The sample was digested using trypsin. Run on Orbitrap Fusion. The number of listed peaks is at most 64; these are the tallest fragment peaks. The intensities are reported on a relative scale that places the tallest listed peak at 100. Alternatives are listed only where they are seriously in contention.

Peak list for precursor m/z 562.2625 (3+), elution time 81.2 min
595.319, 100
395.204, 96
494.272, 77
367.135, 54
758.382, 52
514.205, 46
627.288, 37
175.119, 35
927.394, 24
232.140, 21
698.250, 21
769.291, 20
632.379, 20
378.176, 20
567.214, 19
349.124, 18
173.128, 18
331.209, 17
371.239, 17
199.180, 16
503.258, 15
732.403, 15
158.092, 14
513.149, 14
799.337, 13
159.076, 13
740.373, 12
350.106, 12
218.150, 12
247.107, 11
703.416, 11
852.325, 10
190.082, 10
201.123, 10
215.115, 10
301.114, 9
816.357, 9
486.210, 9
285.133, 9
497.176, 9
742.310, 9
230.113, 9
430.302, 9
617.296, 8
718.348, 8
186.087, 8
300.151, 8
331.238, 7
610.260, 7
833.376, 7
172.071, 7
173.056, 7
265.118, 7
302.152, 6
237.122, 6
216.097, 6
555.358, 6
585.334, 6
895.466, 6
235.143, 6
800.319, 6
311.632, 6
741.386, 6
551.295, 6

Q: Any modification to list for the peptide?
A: Yes (deamidation on N6).

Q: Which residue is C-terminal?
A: R, that is, arginine.

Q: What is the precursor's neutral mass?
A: The m/z less the proton mass (1.00728), all multiplied by 3, is 1683.766 Da.

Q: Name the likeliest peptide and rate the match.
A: DNHFLN[Deamidated]GQYTVYGR
Assignment confidence: 98%

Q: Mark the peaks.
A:
158.092	y(1)-NH3
173.056	internal N[Deamidated]G
173.128	internal TV-CO
175.119	y(1)
186.087	internal GQ
201.123	internal TV
215.115	y(2)-NH3
232.140	y(2)
237.122	internal YT-CO
247.107	internal YT-H2O
265.118	internal YT
285.133	internal HF
301.114	internal N[Deamidated]GQ
349.124	b(3)-H2O
350.106	b(3)-NH3
367.135	b(3)
378.176	y(3)-NH3
395.204	y(3)
486.210	a(4)
494.272	y(4)
497.176	b(4)-NH3
514.205	b(4)
595.319	y(5)
610.260	b(5)-NH3
627.288	b(5)
740.373	y(6)-H2O
742.310	b(6)
758.382	y(6)
799.337	b(7)
927.394	b(8)

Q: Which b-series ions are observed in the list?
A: b3, b4, b5, b6, b7 and b8.